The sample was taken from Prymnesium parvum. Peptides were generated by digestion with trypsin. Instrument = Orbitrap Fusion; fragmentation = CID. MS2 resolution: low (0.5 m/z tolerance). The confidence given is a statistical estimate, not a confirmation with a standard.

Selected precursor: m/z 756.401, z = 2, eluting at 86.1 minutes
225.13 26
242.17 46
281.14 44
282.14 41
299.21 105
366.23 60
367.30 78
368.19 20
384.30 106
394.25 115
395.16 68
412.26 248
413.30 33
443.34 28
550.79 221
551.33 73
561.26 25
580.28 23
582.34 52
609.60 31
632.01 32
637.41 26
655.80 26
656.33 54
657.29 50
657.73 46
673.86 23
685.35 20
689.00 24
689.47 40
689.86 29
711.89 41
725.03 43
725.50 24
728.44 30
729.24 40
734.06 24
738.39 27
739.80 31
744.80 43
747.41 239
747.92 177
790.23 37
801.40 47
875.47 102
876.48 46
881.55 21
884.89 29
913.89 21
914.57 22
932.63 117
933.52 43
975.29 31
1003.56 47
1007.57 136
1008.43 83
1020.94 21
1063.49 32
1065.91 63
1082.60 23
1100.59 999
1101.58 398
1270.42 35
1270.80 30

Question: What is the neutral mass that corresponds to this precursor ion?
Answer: Neutral mass = 2 × (m/z − 1.00728) = 1510.787 Da.

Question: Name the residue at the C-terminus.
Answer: It is lysine (K).

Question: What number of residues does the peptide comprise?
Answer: Peptide length = 15 residues.

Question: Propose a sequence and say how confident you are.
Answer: QLGIPAGPPVC(cam)GAFK (prob. 0.99)

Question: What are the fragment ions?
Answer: 225.13 b2-NH3, 242.17 b2, 281.14 b3-H2O, 299.21 b3, 384.30 a4, 394.25 b4-H2O, 412.26 b4, 413.30 b4 M+1, 550.79 y11++, 580.28 b6, 582.34 y5, 637.41 b7, 747.41 p-H2O++, 875.47 y8, 876.48 y8 M+1, 932.63 y9, 933.52 y9 M+1, 1003.56 y10, 1082.60 y11-H2O, 1100.59 y11, 1101.58 y11 M+1, 1270.80 y13